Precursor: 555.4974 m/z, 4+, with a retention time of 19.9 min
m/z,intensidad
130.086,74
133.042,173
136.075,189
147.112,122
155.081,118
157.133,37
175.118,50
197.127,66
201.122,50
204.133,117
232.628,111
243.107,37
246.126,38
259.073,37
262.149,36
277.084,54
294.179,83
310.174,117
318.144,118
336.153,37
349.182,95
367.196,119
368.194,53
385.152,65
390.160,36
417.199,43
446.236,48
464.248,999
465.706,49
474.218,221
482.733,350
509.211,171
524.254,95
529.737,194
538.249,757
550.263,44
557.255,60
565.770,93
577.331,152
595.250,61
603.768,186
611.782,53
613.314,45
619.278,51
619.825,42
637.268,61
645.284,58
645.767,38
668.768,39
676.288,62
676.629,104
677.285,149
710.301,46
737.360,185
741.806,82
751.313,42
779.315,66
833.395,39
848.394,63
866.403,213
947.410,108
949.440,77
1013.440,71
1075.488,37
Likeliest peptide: KPSYHGYNQMM[+15.9949]EC[+57.0215]LPGYK
Est. probability: 98%
PTMs: oxidation on M11 and carbamidomethylation on C13 | Intensity explained: 69% | Bonds covered: 11 of 17 | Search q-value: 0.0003 | Species: Homo sapiens | Neutral mass: 2217.960 Da | Residues whose order the peaks leave open: K1-Y7
Peaks accounted for: 130.086 [y1-NH3], 133.042 [immonium C(cam)], 136.075 [immonium Y], 147.112 [y1], 155.081 [internal PG], 232.628 [y4(2+)], 243.107 [internal NQ], 259.073 [internal M[+15.9949]E-H2O], 277.084 [internal M[+15.9949]E], 310.174 [y2], 318.144 [internal PGY], 367.196 [y3], 417.199 [b7(2+)], 446.236 [y4-H2O], 464.248 [y4], 465.706 [b8-NH3(2+)], 474.218 [b8(2+)], 529.737 [b9-NH3(2+)], 538.249 [b9(2+)], 577.331 [y5], 595.250 [b10-NH3(2+)], 603.768 [b10(2+)], 637.268 [b16(3+)], 668.768 [b11-NH3(2+)], 677.285 [b11(2+)], 737.360 [y6], 741.806 [b12(2+)], 833.395 [b7], 848.394 [y7-H2O], 866.403 [y7], 949.440 [y8-CH4SO], 1013.440 [y8], 1075.488 [b9]

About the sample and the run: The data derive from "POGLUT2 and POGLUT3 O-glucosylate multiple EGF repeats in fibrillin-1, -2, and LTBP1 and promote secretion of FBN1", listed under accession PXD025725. Organism: Homo sapiens. Conditions of this sample: strain: HEK293T; material: recombinant protein purified from conditioned medium; genotype: wild type; protein: LTBP1. Cleavage enzyme: trypsin. How were the spectra acquired? On Q Exactive, using HCD.